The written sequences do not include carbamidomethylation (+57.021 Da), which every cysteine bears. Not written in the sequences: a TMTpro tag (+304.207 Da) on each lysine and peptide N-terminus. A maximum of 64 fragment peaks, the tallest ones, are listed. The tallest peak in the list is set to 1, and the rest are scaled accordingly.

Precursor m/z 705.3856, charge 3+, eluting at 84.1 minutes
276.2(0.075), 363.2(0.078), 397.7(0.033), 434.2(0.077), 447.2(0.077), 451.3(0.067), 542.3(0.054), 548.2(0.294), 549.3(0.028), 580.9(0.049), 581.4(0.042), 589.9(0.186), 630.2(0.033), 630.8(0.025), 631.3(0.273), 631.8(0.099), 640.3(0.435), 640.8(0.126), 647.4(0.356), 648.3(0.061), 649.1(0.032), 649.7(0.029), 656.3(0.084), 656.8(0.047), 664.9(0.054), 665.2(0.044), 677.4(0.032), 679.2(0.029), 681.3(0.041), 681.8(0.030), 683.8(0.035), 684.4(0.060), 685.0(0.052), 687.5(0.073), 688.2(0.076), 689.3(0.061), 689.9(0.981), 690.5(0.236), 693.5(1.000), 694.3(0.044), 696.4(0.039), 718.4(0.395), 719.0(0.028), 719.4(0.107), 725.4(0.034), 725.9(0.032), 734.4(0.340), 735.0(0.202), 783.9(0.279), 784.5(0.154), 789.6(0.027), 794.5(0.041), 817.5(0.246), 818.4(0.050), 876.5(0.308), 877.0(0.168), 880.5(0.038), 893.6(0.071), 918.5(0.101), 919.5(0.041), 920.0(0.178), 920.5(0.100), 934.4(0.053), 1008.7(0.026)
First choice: FTQLVDSTTVAVNASTR
Probability: 0.99
Chemical formula: C85[13C]7H153N23[15N]2O31 | Theoretical neutral mass: 2113.1340 Da | Error: +0.5 ppm | Share of listed intensity explained: 55% | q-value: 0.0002 | Organism: Streptomyces formicae | Neutral mass: 2113.135 Da | Order not shown by the fragments: F1-Q3, S7-T8, T16-R17
Identified fragments: y2 at 276.2, y3 at 363.2, y4 at 434.2, y5 at 548.2, y5 13C at 549.3, b8-H2O^2 at 589.9, b9-H2O^2 at 640.3, y6 at 647.4, y6 13C at 648.3, b3 at 681.3, b10-H2O^2 at 689.9, y7 at 718.4, b11^2 at 734.4, b12^2 at 783.9, b4 at 794.5, y8 at 817.5, y8 13C at 818.4, b14^2 at 876.5, b5 at 893.6, y9 at 918.5, y9 13C at 919.5, b15^2 at 920.0, b6 at 1008.7

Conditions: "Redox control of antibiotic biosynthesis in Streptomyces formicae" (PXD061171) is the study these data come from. The sample comes from Streptomyces formicae. Recorded for this sample: material: whole-cell biomass; medium: SFM agar; time: 5 days growth. Protease: trypsin. Instrument used: Orbitrap Eclipse. Fragmentation used: CID. MS2 resolution: low (0.5 m/z tolerance).